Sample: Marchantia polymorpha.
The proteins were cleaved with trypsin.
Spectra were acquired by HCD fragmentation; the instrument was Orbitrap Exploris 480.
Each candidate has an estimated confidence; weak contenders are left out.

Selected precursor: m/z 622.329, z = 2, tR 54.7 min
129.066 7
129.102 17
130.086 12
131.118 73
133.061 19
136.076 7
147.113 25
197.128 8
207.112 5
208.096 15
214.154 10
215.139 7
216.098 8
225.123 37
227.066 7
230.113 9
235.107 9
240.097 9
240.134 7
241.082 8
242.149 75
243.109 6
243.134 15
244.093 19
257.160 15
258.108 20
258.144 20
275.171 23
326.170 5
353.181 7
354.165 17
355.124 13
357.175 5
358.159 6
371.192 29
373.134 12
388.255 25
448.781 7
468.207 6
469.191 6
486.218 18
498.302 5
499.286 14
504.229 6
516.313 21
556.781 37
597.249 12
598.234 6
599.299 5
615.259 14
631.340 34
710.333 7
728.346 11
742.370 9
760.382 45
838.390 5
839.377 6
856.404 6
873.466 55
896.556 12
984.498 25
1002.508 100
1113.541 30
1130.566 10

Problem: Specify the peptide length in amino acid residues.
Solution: 10 amino acid residues.

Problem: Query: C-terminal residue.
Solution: K, that is, lysine.

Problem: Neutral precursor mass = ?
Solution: By the relation M = (m/z − 1.00728) × 2, M is 1242.643 Da.

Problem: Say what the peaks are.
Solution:
ion	m/z
y1	147.113
y2	275.171
y3	388.255
y4	516.313
y5	631.340
y6	760.382
y7	873.466
y8	1002.508
y9	1130.566
b2	242.149
b3	371.192
b6	728.346
b7	856.404
y1-H2O	129.102
y1-NH3	130.086
y2-H2O	257.160
y2-NH3	258.144
y4-H2O	498.302
y4-NH3	499.286
y6-H2O	742.370
y8-H2O	984.498
y9-NH3	1113.541
y9-H2O^2	556.781
b2-NH3	225.123
b3-H2O	353.181
b3-NH3	354.165
b6-H2O	710.333
b7-H2O	838.390
b7-NH3	839.377
a2	214.154
int. EL-CO	215.139
int. DQ-CO	216.098
int. QE-CO	230.113
int. QE-H2O	240.097
int. EL	243.134
int. DQ	244.093
int. QE	258.108
int. EDQ-H2O	355.124
int. DQL	357.175
int. LED	358.159
int. EDQ	373.134
int. LEDQ	486.218

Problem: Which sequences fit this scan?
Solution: IQELEDQLQK
How sure: 99%

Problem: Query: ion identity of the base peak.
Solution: Peak at m/z 1002.508, assigned y8: the last 8 residues (ELEDQLQK), charge 1+.